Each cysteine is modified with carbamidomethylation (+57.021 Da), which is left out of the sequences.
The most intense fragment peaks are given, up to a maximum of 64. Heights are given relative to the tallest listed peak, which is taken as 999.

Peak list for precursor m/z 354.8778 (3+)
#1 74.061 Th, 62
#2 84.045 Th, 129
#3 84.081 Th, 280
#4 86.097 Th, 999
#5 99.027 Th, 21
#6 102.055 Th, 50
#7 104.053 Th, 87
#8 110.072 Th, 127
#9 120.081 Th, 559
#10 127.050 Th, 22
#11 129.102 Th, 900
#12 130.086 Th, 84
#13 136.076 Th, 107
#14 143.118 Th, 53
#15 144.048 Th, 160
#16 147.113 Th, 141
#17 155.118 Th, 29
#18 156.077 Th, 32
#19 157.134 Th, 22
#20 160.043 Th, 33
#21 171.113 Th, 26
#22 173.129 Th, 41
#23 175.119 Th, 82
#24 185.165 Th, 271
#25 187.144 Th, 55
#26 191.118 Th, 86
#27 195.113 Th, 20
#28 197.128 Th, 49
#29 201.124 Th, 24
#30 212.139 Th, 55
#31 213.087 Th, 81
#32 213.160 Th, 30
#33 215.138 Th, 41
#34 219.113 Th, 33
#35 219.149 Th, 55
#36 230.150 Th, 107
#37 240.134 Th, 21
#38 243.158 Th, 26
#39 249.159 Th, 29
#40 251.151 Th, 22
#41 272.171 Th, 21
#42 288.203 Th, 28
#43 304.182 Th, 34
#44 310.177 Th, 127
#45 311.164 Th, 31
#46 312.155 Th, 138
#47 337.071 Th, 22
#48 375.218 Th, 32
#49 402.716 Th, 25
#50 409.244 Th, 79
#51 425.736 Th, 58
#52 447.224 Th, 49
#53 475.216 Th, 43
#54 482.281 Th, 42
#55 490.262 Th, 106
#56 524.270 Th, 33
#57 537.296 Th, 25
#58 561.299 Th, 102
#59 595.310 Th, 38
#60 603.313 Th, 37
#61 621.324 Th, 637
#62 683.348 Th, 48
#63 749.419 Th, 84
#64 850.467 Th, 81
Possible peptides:
1. VITKPDVYK - very strong, 99%
Chemical formula: C50H83N11O14 | Calculated monoisotopic mass: 1061.6121 Da | Mass error: -0.5 ppm | Intensity explained: 67% | Precursor neutral mass: 1061.612 Da | Order not fixed by the main ion series: none
Fragment assignments:
#1 74.061 Th, 62 = y1^2+
#2 84.045 Th, 129 = unknown
#3 84.081 Th, 280 = imm(K-NH3)
#4 86.097 Th, 999 = imm(L/I)
#5 99.027 Th, 21 = unknown
#6 102.055 Th, 50 = unknown
#7 104.053 Th, 87 = unknown
#8 110.072 Th, 127 = unknown
#9 120.081 Th, 559 = unknown
#10 127.050 Th, 22 = unknown
#11 129.102 Th, 900 = y1-H2O
#12 130.086 Th, 84 = y1-NH3
#13 136.076 Th, 107 = imm(Y)
#14 143.118 Th, 53 = unknown
#15 144.048 Th, 160 = unknown
#16 147.113 Th, 141 = y1
#17 155.118 Th, 29 = unknown
#18 156.077 Th, 32 = unknown
#19 157.134 Th, 22 = unknown
#20 160.043 Th, 33 = unknown
#21 171.113 Th, 26 = unknown
#22 173.129 Th, 41 = unknown
#23 175.119 Th, 82 = unknown
#24 185.165 Th, 271 = a2
#25 187.144 Th, 55 = int(IT-CO)
#26 191.118 Th, 86 = unknown
#27 195.113 Th, 20 = unknown
#28 197.128 Th, 49 = int(IT-H2O)
#29 201.124 Th, 24 = unknown
#30 212.139 Th, 55 = int(TK-H2O)
#31 213.087 Th, 81 = int(PD)
#32 213.160 Th, 30 = b2
#33 215.138 Th, 41 = int(IT)
#34 219.113 Th, 33 = unknown
#35 219.149 Th, 55 = unknown
#36 230.150 Th, 107 = int(TK)
#37 240.134 Th, 21 = unknown
#38 243.158 Th, 26 = unknown
#39 249.159 Th, 29 = unknown
#40 251.151 Th, 22 = unknown
#41 272.171 Th, 21 = unknown
#42 288.203 Th, 28 = unknown
#43 304.182 Th, 34 = unknown
#44 310.177 Th, 127 = y2
#45 311.164 Th, 31 = y5^2+
#46 312.155 Th, 138 = int(PDV)
#47 337.071 Th, 22 = unknown
#48 375.218 Th, 32 = y6^2+
#49 402.716 Th, 25 = unknown
#50 409.244 Th, 79 = y3
#51 425.736 Th, 58 = y7^2+
#52 447.224 Th, 49 = unknown
#53 475.216 Th, 43 = int(PDVY)
#54 482.281 Th, 42 = y8^2+
#55 490.262 Th, 106 = unknown
#56 524.270 Th, 33 = y4
#57 537.296 Th, 25 = unknown
#58 561.299 Th, 102 = unknown
#59 595.310 Th, 38 = unknown
#60 603.313 Th, 37 = y5-H2O
#61 621.324 Th, 637 = y5
#62 683.348 Th, 48 = unknown
#63 749.419 Th, 84 = y6
#64 850.467 Th, 81 = y7

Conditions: Derived from Homo sapiens. Experimental condition: material: lung tissue; clinical group: lung adenocarcinoma tumor; method: nanoLC-MS/MS, Q Exactive Plus, data-dependent, label-free. Fragmentation used: HCD.